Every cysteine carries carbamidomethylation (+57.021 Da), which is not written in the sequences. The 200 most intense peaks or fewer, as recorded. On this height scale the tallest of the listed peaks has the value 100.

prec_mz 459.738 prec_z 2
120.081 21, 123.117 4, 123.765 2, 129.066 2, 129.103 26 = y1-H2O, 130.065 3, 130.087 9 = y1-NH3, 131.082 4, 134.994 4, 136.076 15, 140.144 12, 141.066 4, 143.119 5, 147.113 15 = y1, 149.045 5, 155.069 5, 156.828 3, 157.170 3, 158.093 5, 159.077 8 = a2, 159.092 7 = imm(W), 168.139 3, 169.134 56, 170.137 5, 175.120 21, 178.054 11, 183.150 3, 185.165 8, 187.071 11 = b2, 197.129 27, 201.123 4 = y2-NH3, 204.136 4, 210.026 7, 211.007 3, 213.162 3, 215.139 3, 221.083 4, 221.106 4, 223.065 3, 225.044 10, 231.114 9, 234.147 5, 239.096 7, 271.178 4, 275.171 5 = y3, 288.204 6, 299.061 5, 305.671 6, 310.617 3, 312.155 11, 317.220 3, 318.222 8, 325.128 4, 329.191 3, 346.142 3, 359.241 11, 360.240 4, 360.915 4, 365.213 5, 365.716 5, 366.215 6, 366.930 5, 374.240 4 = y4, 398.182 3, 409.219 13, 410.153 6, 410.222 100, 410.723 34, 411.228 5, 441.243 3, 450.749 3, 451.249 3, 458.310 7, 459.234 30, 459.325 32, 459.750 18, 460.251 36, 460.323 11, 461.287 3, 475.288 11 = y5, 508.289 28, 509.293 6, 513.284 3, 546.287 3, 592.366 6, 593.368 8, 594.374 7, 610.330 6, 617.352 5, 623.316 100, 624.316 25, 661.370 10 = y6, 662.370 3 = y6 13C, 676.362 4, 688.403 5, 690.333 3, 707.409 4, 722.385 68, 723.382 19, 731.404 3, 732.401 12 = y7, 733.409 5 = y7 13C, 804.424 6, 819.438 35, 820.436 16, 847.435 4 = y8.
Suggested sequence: ADAWTVGAK (highly likely, 90%)
PTMs: none | Elemental formula: C41H63N11O13 | Calculated mass: 917.4607 Da | Matched intensity: 11% | Cleavages seen: 7 of 8 | Observed mass: 917.461 Da | Residues the ladder does not order: G7-A8

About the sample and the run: The sample was digested using trypsin. Measured on LTQ Orbitrap Elite (HCD).